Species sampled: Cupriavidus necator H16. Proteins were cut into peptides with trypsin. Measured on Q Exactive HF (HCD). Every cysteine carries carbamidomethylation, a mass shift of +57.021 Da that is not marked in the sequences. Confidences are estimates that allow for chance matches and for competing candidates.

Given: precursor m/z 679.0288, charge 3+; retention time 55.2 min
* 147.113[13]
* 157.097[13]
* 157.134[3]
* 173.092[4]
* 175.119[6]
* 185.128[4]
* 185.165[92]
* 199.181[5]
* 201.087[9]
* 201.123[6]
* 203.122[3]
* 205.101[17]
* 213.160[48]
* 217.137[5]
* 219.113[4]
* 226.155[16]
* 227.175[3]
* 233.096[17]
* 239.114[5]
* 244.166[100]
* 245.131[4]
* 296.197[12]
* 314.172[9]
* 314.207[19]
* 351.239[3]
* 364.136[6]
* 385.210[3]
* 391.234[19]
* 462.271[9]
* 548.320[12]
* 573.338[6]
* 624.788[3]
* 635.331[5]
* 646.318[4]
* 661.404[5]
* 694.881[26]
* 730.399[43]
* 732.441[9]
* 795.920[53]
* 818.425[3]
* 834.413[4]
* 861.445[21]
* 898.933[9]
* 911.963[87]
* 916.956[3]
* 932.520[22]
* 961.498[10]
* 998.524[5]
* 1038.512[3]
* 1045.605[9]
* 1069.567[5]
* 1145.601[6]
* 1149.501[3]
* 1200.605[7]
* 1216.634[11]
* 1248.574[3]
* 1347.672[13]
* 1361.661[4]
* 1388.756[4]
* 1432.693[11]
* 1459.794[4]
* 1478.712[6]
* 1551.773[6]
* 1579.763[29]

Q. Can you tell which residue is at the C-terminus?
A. Lysine (K).

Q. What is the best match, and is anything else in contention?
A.
- IVTMMAGADSIRDVIAFPK | 99%

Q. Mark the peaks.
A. y2 244.166 | a2 185.165 | y17 2+ 911.963 | y15 2+ 795.920 | b2 213.160 | y14 2+ 730.399 | y13 2+ 694.881 | y16 2+ 861.445 | b3 314.207 | y3 391.234 | TM-CO internal 205.101 | TM internal 233.096 | y2-H2O 226.155 | y1 147.113 | b3-H2O 296.197 | y18 2+ 961.498 | y4 462.271 | y10 2+ 573.338 | VT internal 201.123 | TMM internal 364.136 | b13 1361.661 | AF internal 219.113 | y13 1388.756 | IA internal 185.128 | y14 1459.794 | FP internal 245.131 | IA-CO internal 157.134
Another precursor seems to contribute: AEILAEALPYIR, 2+, precursor 679.89. Ions: y1 175.119 | b2 201.087 | b3 314.172 | y4 548.320 | y5 661.404 | y6 732.441 | y8 932.520 | y9 1045.605